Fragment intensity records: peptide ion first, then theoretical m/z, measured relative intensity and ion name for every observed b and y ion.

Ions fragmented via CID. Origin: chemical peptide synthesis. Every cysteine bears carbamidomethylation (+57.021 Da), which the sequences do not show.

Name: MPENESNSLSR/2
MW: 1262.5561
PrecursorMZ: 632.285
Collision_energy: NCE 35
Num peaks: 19
229.101 2 b2
262.151 6 y2
358.143 10 b3
375.235 4 y3
462.267 7 y4
472.186 3 b4
518.239 1 y9 2+
566.765 100 y10 2+
576.310 8 y5
601.229 11 b5
663.342 27 y6
688.261 1 b6
792.385 12 y7
802.304 1 b7
889.336 2 b8
906.428 22 y8
1002.420 1 b9
1035.470 15 y9
1132.523 10 y10

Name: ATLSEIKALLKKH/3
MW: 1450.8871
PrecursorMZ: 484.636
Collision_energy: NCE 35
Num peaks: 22
156.077 11 y1
173.092 7 b2
284.172 2 y2
355.240 4 y6 2+
372.219 1 b7 2+
373.208 1 b4
412.267 3 y3
419.287 2 y7 2+
464.279 21 b9 2+
475.829 7 y8 2+
525.351 4 y4
540.350 7 y9 2+
583.866 48 y10 2+
584.869 53 b11 2+
615.335 1 b6
638.435 1 y5
640.408 100 y11 2+
648.916 34 b12 2+
690.932 12 y12 2+
709.472 3 y6
814.467 3 b8
1040.635 2 b10

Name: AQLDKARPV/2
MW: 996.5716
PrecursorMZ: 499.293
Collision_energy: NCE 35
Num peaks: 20
200.103 50 b2
215.139 18 y2
278.658 3 b5 2+
285.690 8 y5 2+
313.187 14 b3
314.177 2 b6 2+
343.203 8 y6 2+
371.240 19 y3
392.227 17 b7 2+
399.745 100 y7 2+
428.214 19 b4
440.754 12 b8 2+
442.277 59 y4
463.775 27 y8 2+
556.309 5 b5
570.372 62 y5
627.346 10 b6
685.399 70 y6
783.447 36 b7
798.483 96 y7

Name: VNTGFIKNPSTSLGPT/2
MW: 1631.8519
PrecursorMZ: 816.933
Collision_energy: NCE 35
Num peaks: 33
274.140 22 y3
315.166 3 b3
372.188 1 b4
387.224 9 y4
437.743 1 b8 2+
474.256 19 y5
486.269 2 b9 2+
501.267 7 y10 2+
519.256 7 b5
575.304 9 y6
623.825 3 b12 2+
632.340 26 b6
662.336 21 y7
680.367 12 b13 2+
708.878 21 b14 2+
710.378 29 y14 2+
757.404 23 b15 2+
759.388 72 y8
760.435 51 b7
767.399 7 y15 2+
873.431 47 y9
874.478 70 b8
971.531 7 b9
1001.526 81 y10
1058.563 13 b10
1114.610 39 y11
1159.611 42 b11
1246.643 28 b12
1261.679 10 y12
1318.700 10 y13
1359.727 100 b13
1416.748 89 b14
1419.748 4 y14

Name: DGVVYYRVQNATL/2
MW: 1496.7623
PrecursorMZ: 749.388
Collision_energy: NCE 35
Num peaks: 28
233.150 9 y2
272.124 13 b3
304.187 4 y3
371.193 12 b4
401.233 2 y7 2+
418.230 12 y4
482.764 2 y8 2+
534.256 13 b5
540.777 4 b9 2+
546.288 11 y5
564.296 2 y9 2+
597.799 10 b10 2+
613.830 18 y10 2+
633.317 71 b11 2+
645.357 12 y6
663.364 3 y11 2+
683.841 100 b12 2+
691.875 6 y12 2+
697.319 13 b6
801.458 18 y7
853.420 20 b7
952.489 33 b8
964.521 33 y8
1080.547 68 b9
1127.584 37 y9
1194.590 23 b10
1226.653 13 y10
1265.627 38 b11

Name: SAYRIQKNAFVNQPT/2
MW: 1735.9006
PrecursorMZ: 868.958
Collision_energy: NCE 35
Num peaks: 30
345.177 3 y3
424.243 5 b7 2+
459.220 8 y4
478.241 11 b4
509.769 2 y9 2+
558.288 4 y5
573.799 1 y10 2+
590.317 4 b10 2+
591.325 12 b5
630.341 4 y11 2+
639.851 10 b11 2+
696.873 10 b12 2+
705.357 26 y6
708.391 9 y12 2+
719.383 53 b6
760.902 100 b13 2+
776.394 6 y7
789.923 8 y13 2+
809.428 31 b14 2+
825.442 18 y14 2+
847.478 36 b7
890.437 5 y8
961.521 15 b8
1018.532 9 y9
1032.558 23 b9
1179.627 21 b10
1259.674 5 y11
1278.695 41 b11
1392.738 14 b12
1520.797 15 b13

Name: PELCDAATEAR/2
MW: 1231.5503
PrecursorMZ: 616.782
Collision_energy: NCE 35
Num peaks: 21
175.119 1 y1
227.103 36 b2
246.156 24 y2
274.145 3 y5 2+
340.187 27 b3
375.199 10 y3
447.193 2 y8 2+
476.246 25 y4
500.217 15 b4
503.735 9 y9 2+
547.283 31 y5
568.256 2 y10 2+
686.281 6 b6
733.348 45 y7
757.319 9 b7
858.366 4 b8
893.378 72 y8
987.409 11 b9
1006.462 100 y9
1058.446 4 b10
1135.505 10 y10

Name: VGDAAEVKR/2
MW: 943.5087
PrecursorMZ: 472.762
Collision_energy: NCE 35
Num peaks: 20
157.097 6 b2
175.119 16 y1
272.124 27 b3
301.685 5 y5 2+
303.214 12 y2
337.203 48 y6 2+
343.161 22 b4
385.706 14 b8 2+
394.717 60 y7 2+
402.282 28 y3
414.198 11 b5
423.227 100 y8 2+
531.325 42 y4
543.241 7 b6
602.362 53 y5
642.309 6 b7
673.399 29 y6
770.404 4 b8
788.426 15 y7
845.448 14 y8

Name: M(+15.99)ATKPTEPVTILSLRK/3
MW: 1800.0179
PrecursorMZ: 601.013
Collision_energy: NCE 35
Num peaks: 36
219.080 13 b2
303.214 4 y2
308.711 7 y5 2+
320.127 6 b3
365.253 7 y6 2+
388.186 6 b7 2+
415.777 24 y7 2+
416.298 26 y3
436.713 28 b8 2+
448.222 6 b4
486.247 13 b9 2+
503.330 59 y4
513.837 50 y9 2+
536.771 35 b10 2+
545.275 7 b5
578.358 24 y10 2+
593.313 4 b11 2+
616.414 80 y5
628.882 7 y11 2+
646.323 4 b6
649.855 7 b12 2+
677.409 100 y12 2+
693.371 7 b13 2+
729.498 31 y6
741.456 30 y13 2+
749.913 6 b14 2+
775.365 46 b7
791.980 30 y14 2+
827.963 43 b15 2+
830.546 70 y7
872.418 4 b8
929.614 7 y8
971.487 17 b9
1026.667 7 y9
1072.534 11 b10
1185.618 4 b11

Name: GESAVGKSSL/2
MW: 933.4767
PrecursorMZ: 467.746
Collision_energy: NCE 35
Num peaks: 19
187.071 14 b2
219.134 7 y2
274.103 9 b3
295.679 1 y6 2+
306.166 6 y3
345.140 20 b4
374.714 20 y8 2+
402.198 9 b9 2+
434.261 9 y4
439.235 7 y9 2+
444.209 66 b5
491.282 100 y5
501.230 3 b6
590.351 46 y6
629.325 13 b7
661.388 11 y7
716.357 7 b8
748.420 29 y8
803.389 19 b9